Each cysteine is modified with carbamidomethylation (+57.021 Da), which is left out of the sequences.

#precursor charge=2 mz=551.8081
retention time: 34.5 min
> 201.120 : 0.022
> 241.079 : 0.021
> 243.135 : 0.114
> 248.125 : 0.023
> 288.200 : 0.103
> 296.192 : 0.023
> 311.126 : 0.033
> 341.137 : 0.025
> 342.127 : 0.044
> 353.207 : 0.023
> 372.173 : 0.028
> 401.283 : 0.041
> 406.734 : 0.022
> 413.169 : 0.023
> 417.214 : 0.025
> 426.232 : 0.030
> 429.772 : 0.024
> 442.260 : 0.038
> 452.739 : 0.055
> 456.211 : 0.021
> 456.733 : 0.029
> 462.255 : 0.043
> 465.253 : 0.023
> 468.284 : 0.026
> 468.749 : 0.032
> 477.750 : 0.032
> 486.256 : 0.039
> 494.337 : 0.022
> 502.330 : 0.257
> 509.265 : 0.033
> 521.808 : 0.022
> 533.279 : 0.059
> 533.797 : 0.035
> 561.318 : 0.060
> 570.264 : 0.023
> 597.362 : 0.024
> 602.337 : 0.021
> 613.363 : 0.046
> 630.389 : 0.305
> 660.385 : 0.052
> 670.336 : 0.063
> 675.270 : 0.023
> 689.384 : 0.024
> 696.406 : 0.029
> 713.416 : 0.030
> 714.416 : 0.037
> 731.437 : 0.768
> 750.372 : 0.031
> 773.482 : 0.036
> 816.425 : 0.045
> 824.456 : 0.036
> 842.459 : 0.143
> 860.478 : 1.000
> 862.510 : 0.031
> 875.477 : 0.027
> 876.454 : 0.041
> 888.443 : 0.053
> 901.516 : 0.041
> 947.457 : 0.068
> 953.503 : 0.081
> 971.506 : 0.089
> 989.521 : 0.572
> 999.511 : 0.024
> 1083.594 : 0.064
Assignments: {"b2": 243.135, "y2": 288.200, "b3": 372.173, "y3": 401.283, "y8-H2O++": 486.256, "y4": 502.330, "y5-NH3": 613.363, "y5": 630.389, "y6-H2O": 713.416, "y6-NH3": 714.416, "y6": 731.437, "y7-H2O": 842.459, "y7": 860.478, "y8-H2O": 971.506, "y8": 989.521}
Peptide candidates:
* LEETQTLLR (confidence 99%)
Theoretical neutral mass: 1101.6030 Da
Mass error: -1.2 ppm
Intensity explained: 68%
Backbone bonds with an ion: 7 of 8
Protein: Dynactin subunit 1 (DCTN1, A0A3Q1LJA4)
Protein's organism: Bos taurus
Measured neutral mass: 1101.602 Da
Residues whose order the peaks leave open: L8-R9

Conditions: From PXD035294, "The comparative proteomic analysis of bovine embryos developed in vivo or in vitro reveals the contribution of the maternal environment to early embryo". The origin of the sample is Bos taurus. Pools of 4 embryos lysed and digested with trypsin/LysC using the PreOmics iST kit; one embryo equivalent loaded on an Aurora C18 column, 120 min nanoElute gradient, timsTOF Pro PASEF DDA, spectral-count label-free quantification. Sample details: material: pool of 4 embryos; time: 8-12 cell stage. Digestion protease: trypsin. Instrument: timsTOF.